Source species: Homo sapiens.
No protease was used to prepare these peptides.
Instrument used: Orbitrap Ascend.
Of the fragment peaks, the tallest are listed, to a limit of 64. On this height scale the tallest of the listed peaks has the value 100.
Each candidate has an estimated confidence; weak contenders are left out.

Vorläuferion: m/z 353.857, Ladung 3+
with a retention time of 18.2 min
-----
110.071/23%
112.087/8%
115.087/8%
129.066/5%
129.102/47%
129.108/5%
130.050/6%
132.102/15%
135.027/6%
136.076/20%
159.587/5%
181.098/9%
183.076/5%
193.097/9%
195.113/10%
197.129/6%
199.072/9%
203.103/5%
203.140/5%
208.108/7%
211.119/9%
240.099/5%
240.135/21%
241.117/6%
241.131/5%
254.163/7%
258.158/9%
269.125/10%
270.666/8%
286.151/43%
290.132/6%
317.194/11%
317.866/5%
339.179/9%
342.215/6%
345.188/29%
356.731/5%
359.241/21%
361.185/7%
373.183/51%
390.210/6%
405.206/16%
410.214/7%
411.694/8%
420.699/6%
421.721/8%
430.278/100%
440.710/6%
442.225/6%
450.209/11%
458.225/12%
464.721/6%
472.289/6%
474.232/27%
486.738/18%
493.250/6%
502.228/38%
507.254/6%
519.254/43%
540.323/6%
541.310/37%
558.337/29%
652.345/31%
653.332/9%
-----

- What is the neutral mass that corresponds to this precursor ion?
  1058.549 Da, found by subtracting 1.00728 from the m/z and multiplying the difference by 3.

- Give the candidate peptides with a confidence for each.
  RESEQARAL
Probability correct: 98%

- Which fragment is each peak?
  430.278 [y4], 373.183 [b3], 286.151 [b2], 502.228 [b4], 541.310 [y5-NH3], 345.188 [a3], 558.337 [y5], 474.232 [a4], 359.241 [y3], 132.102 [y1], 269.125 [b2-NH3], 258.158 [a2], 112.087 [imm(R-NH3)], 420.699 [b7-NH3(2+)], 342.215 [y3-NH3], 203.140 [y2]

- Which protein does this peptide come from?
  Rho guanine nucleotide exchange factor 2 (ARHGEF2, Q92974), residues 840 to 848.